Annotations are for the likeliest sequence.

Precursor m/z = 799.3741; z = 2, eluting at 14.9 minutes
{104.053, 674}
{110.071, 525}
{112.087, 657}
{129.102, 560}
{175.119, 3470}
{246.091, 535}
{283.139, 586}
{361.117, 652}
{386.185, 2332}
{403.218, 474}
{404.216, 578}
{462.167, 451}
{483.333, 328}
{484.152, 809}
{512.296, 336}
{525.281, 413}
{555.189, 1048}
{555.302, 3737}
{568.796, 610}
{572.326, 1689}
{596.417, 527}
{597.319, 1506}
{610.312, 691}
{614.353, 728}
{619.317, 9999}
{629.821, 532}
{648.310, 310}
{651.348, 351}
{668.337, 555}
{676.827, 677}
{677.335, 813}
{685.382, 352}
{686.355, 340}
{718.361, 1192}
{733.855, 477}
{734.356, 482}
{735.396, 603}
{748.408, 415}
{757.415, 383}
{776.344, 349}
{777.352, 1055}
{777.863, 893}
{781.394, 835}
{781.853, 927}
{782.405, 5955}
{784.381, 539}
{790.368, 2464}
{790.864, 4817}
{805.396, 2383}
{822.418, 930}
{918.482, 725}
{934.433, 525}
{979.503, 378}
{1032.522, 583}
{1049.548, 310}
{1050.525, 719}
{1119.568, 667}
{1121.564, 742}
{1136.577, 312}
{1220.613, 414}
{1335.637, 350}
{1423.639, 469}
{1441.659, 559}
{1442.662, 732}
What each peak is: 104.053: immonium M, 112.087: immonium R-NH3, 175.119: y1, 246.091: b2, 361.117: b3, 462.167: b4, 525.281: y9^2, 555.302: y5-NH3, 568.796: y10^2, 572.326: y5, 610.312: y11-H2O^2, 619.317: y11^2, 676.827: y12^2, 677.335: y12^2 iso1, 718.361: y6-NH3, 733.855: y13^2, 734.356: y13^2 iso1, 735.396: y6, 790.368: precursor-H2O^2, 790.864: precursor-NH3^2, 805.396: y7-NH3, 822.418: y7, 918.482: y8-NH3, 1032.522: y9-NH3, 1049.548: y9, 1119.568: y10-NH3, 1136.577: y10, 1220.613: y11-NH3, 1335.637: y12-NH3, 1423.639: b13
Proposed sequence: MNDTSNLSYPGSRR
Estimated confidence: 99%
Other candidates: -
PTMs: none
Mass error: +1.4 ppm
Intensity explained: 60%
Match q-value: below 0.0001
Source protein: Phosphomethylpyrimidine synthase (thiC, B2UN46)
Residues whose order the peaks leave open: N6-L7, P10-R13

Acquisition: Organism(s): Akkermansia muciniphila ATCC BAA-835. Cell pellets lysed by sonication in Tris buffer, proteins reduced, alkylated and trypsin digested; peptides analysed by nanoLC-MS/MS on an nLC1000 with an Orbitrap Exploris 480. Digest: trypsin. Spectra were recorded on Orbitrap Exploris 480 using HCD fragmentation.